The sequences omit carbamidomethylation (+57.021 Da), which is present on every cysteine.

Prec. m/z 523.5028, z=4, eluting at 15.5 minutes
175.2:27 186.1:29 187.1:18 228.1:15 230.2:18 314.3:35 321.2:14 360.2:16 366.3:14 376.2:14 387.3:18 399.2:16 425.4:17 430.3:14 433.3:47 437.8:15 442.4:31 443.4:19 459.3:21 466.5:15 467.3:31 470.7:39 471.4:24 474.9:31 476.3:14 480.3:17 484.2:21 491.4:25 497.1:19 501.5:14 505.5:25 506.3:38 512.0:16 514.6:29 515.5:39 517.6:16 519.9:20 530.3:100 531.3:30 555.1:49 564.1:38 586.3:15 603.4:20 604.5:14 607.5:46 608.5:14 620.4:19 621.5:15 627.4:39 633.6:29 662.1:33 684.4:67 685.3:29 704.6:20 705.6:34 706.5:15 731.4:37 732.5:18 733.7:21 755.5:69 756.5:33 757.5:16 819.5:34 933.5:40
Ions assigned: {"y(1)": 175.2, "y(4)": 376.2, "y(5)": 433.3, "y(6)": 530.3, "y(7)": 627.4, "y(8)": 684.4, "y(9)": 755.5, "y(10)(2+)": 442.4, "y(11)(2+)": 470.7, "y(13)(2+)": 564.1, "y(14)(2+)": 607.5, "b(2)": 230.2, "b(4)": 459.3, "b(6)": 603.4, "b(7)": 731.4, "b(7)(2+)": 366.3, "b(10)(2+)": 512.0, "b(14)(2+)": 704.6, "b(6)-17": 586.3, "y(11)(3+) or y(7)(2+)": 314.3, "y(6) isotope": 531.3, "y(8) isotope": 685.3, "b(7) isotope": 732.5, "y(9) isotope": 756.5}
Plausible peptides: {"KTTQSGQM(ox)SGEGKAGPPGGGSR": "99%"}
Modifications: oxidation on M8
Bond coverage: 16 of 21
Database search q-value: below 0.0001
Protein match: Cleavage and polyadenylation specificity factor subunit 6 (Cpsf6, Q6NVF9)
Measured neutral mass: 2089.982 Da
Stretches of unproven order: K1-T2, T3-Q4, S5-G6, G19-S21

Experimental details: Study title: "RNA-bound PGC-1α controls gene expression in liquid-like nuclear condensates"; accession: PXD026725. The sample under study is from Mus musculus. Enzymatic digestion was performed using trypsin. Fragment masses are of low resolution, good to about 0.5 m/z.